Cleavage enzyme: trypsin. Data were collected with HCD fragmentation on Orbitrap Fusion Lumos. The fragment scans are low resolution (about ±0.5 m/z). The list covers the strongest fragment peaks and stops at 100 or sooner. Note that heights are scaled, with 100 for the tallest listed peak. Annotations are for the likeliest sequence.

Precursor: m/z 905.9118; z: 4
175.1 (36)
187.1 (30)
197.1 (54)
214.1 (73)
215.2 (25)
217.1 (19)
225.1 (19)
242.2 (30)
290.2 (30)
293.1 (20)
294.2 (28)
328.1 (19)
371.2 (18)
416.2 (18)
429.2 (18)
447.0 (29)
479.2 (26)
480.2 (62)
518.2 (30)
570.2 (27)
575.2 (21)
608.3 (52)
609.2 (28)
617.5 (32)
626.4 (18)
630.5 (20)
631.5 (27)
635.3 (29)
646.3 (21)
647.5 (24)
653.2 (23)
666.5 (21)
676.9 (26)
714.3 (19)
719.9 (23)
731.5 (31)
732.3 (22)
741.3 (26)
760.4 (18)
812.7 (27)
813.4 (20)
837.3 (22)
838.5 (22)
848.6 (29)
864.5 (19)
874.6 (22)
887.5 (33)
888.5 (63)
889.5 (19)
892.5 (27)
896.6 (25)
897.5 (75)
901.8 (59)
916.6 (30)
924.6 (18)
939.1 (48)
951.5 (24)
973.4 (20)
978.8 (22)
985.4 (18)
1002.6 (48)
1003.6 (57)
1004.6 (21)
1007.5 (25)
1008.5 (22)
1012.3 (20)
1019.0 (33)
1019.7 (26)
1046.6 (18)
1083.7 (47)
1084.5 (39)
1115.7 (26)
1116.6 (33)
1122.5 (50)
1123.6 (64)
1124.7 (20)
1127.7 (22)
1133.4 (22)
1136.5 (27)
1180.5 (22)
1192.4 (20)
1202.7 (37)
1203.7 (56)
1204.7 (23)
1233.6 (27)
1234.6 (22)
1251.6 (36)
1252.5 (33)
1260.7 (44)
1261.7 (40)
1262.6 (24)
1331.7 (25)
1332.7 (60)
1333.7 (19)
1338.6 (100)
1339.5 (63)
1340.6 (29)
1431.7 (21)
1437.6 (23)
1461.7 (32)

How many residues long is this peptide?
The peptide is 30 residues long.

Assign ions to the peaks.
a2 (214.1) | b2-NH3 (225.1) | b2 (242.2) | y2 (294.2) | b3 (371.2) | y3 (480.2) | b5-NH3 or b10^2 (570.2) | y4 (608.3) | y4 13C (609.2) | y10^2 (626.4) | b7-H2O (741.3) | y7 (892.5) | b16-H2O^2 (939.1) | y16^2 (985.4) | y8 (1007.5) | y25^3 (1012.3) | b17-H2O^2 (1019.0) | y9 (1122.5) | y10 (1251.6) | y10 13C (1252.5) | y11 (1338.6) | y11 13C (1339.5) | y23^2 (1431.7) | y12 (1437.6)

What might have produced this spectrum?
QLEDTTAYC[Carbamidomethyl]GERVELEC[Carbamidomethyl]EVSEDDANVKWFK
Posterior probability: 0.99